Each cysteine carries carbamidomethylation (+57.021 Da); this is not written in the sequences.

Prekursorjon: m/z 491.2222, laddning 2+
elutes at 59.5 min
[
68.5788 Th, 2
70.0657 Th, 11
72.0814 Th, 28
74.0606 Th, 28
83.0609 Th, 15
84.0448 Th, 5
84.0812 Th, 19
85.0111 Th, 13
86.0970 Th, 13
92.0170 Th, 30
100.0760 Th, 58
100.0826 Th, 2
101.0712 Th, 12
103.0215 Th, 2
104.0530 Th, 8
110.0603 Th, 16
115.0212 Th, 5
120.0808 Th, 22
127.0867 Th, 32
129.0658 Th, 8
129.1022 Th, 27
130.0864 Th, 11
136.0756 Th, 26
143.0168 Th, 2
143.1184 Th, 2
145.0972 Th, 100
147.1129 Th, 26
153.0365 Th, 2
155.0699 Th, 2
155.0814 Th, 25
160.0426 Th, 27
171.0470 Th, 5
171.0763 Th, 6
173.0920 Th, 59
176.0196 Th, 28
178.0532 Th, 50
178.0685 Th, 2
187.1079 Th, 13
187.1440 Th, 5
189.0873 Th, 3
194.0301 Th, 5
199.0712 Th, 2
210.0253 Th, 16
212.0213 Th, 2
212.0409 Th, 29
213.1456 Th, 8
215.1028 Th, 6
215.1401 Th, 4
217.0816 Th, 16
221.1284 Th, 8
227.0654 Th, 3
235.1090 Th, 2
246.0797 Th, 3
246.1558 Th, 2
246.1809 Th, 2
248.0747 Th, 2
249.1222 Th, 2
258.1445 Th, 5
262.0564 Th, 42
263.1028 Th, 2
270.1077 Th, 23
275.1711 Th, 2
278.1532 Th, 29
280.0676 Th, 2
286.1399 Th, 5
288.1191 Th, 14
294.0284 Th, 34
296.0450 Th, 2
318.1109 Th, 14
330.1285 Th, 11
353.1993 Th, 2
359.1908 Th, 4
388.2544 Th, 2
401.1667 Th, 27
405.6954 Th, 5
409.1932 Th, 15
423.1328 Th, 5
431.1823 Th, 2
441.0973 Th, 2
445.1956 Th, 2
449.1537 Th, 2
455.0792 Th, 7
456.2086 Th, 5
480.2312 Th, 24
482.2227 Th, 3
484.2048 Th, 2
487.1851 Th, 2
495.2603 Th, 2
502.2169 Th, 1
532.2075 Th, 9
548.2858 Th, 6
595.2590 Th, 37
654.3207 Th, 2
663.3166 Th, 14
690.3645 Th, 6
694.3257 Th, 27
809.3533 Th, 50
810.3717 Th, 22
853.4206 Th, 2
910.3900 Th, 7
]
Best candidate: ATDVDAMMK - very high
Chemical formula: C39H68N10O15S2; Explained intensity: 46%; Backbone bonds with an ion: 7 of 8; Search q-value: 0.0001
Identified fragments: 147.1129 [y1], 278.1532 [y2], 409.1932 [y3], 480.2312 [y4], 595.2590 [y5], 694.3257 [y6], 809.3533 [y7], 173.0920 [b2], 288.1191 [b3], 502.2169 [b5], 129.1022 [y1-H2O], 130.0864 [y1-NH3], 155.0814 [b2-H2O], 270.1077 [b3-H2O], 484.2048 [b5-H2O], 145.0972 [a2], 482.2227 [parent-H2O++], 286.1399 [int(VDA)], 318.1109 [int(DAM)], 330.1285 [int(DVD)], 401.1667 [int(DVDA)], 449.1537 [int(DAMM)], 72.0814 [imm. V], 74.0606 [imm. T], 84.0812 [imm. K-NH3], 104.0530 [imm. M]

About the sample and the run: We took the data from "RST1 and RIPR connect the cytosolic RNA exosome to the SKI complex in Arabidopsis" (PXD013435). In terms of species, the sample is from Arabidopsis thaliana. Digestion: trypsin. Tandem mass spectra were obtained on Q Exactive.